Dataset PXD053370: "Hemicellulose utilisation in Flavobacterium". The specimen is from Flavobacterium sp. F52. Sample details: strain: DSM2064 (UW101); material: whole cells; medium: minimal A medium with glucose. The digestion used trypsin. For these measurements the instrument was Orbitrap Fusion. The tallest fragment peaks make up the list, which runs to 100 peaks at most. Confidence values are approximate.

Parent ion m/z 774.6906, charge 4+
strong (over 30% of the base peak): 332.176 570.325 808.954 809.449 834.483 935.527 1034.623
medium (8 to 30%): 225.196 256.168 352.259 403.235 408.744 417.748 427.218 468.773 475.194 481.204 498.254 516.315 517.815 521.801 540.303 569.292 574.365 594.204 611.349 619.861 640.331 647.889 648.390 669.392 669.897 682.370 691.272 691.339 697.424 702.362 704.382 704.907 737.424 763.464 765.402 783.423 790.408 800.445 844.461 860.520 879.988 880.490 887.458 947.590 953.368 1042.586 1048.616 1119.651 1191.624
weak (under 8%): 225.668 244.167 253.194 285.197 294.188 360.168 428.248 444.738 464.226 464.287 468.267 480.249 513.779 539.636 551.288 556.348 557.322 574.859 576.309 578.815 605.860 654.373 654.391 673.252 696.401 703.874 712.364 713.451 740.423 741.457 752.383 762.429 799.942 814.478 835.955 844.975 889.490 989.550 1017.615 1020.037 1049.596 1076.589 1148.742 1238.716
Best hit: (+26.02)-LLVPIHDLDPVVAAPLTDAALTPYSAIKR (70%)
Neutral mass: 3094.733 Da
Peak assignments:
m/z 225.196: a_2
m/z 244.167: y_4 2+
m/z 253.194: b_2
m/z 352.259: b_3
m/z 408.744: y_7-H2O 2+
m/z 417.748: y_7 2+
m/z 427.218: int PLTD
m/z 464.287: b_8 2+
m/z 468.267: y_8 2+
m/z 481.204: int HDLD
m/z 498.254: int PLTDA
m/z 521.801: b_9 2+
m/z 539.636: y_15 3+
m/z 556.348: y_5-H2O
m/z 569.292: int PLTDAA
m/z 570.325: b_10 2+
m/z 574.365: y_5
m/z 576.309: int PIHDL
m/z 619.861: b_11 2+
m/z 669.392: b_12 2+
m/z 669.897: b_12 2+ isotope
m/z 691.339: int PIHDLD
m/z 703.874: y_13 2+
m/z 704.907: b_13 2+
m/z 737.424: y_6
m/z 740.423: b_14 2+
m/z 799.942: y_15-H2O 2+
m/z 800.445: y_15-NH3 2+
m/z 808.954: y_15 2+
m/z 809.449: y_15 2+ isotope
m/z 814.478: b_7
m/z 834.483: y_7
m/z 835.955: y_16-NH3 2+
m/z 844.461: y_16 2+
m/z 879.988: y_17 2+
m/z 880.490: y_17 2+ isotope
m/z 935.527: y_8
m/z 1042.586: b_9
m/z 1048.616: y_9
m/z 1076.589: y_21-NH3 2+
m/z 1119.651: y_10
m/z 1238.716: b_11